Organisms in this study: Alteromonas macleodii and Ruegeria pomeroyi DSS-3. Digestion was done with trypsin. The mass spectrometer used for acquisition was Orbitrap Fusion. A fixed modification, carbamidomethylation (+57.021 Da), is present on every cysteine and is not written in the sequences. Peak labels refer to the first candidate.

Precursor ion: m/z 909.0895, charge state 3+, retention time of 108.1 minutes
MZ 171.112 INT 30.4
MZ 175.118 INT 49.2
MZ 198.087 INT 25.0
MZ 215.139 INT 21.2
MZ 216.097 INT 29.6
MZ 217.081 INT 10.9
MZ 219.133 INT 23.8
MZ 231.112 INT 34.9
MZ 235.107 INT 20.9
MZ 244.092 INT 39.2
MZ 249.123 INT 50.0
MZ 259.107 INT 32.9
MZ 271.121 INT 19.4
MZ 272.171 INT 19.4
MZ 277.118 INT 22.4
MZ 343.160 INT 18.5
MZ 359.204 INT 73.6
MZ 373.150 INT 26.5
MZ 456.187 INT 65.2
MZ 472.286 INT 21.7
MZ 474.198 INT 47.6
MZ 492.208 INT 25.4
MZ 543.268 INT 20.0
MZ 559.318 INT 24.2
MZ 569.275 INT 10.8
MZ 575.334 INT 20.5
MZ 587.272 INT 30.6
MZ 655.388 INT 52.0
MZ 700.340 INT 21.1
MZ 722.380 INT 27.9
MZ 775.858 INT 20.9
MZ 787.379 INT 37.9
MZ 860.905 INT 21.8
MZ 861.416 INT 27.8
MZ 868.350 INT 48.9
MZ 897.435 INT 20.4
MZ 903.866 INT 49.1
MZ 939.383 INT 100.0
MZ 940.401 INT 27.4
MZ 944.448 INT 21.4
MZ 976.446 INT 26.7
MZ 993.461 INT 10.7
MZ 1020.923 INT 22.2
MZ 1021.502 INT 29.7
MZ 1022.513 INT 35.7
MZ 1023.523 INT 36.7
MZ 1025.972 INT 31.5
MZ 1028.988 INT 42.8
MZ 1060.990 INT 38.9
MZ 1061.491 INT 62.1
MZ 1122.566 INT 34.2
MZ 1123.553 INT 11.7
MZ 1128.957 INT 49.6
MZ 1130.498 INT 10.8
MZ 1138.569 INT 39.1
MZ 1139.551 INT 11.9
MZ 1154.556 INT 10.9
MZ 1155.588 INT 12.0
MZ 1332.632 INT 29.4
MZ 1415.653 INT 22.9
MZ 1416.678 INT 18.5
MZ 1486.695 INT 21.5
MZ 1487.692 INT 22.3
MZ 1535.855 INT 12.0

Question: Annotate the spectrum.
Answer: 175.118 = y1, 249.123 = a2, 259.107 = b2-H2O, 277.118 = b2, 359.204 = y3, 373.150 = b3-H2O, 472.286 = y4, 474.198 = b4-H2O, 492.208 = b4, 559.318 = y5, 722.380 = y6, 775.858 = y14++, 860.905 = y16++, 1023.523 = y9, 1028.988 = y20-CH4SO++, 1060.990 = y20++, 1061.491 = y20++ isotope, 1332.632 = y12

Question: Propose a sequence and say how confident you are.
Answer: EFNTIAVDDGIAM[+15.9949]GHDGMLYSLPSR (confident)

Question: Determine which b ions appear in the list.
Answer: b2 and b4.

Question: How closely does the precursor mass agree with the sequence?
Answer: Using the theoretical m/z of 909.0914, one obtains an error of -2.1 ppm.

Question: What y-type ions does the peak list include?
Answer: y1, y3, y4, y5, y6, y9, y12, y14, y16 and y20.

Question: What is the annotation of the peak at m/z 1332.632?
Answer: m/z 1332.632 = y12; the last 12 residues (GHDGMLYSLPSR), charge 1+.